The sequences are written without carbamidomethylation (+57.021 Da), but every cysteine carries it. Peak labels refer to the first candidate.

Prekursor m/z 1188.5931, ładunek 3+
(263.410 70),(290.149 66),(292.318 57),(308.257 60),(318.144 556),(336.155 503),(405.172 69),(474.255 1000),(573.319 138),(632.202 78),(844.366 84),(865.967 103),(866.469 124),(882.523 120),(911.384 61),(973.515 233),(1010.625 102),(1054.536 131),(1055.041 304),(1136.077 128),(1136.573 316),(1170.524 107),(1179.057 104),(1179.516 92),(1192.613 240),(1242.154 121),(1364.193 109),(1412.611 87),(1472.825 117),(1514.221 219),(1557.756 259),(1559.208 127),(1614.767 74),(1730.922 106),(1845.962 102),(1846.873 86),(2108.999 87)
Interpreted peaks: 318.14 (b3-18), 336.16 (b3), 474.26 (y4), 573.32 (y5), 865.97 (y16(2+)), 866.47 (y16(2+) iso1), 882.52 (y8), 1010.63 (y9), 1054.54 (y19(2+)), 1055.04 (y19(2+) iso1), 1136.08 (y20(2+)), 1136.57 (y20(2+) iso1), 1179.52 (b11), 1192.61 (y21(2+)), 1242.15 (y22(2+)), 1472.83 (y13), 1514.22 (y27(2+)), 1557.76 (y28(2+)), 1730.92 (y16), 1845.96 (y17)
Hits:
  SFTISGDENEVLYYVDGSNPVHEKPVIVPTEK selected as M+1 (80%)
  SFTISGDENEVLYYVDGSDPVHEKPVIVPTEK (10%)
More than one sequence is compatible with the scan.
Measured neutral mass: 3562.757 Da (M+1 peak)

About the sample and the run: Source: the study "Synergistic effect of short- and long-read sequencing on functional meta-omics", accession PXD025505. Conditions of this sample: organism: human gut metagenome; material: feces; clinical group: healthy; extract: protein fraction from sequential DNA/RNA/protein extraction, in-gel tryptic digest. The digestion used trypsin. Recorded on Q Exactive HF.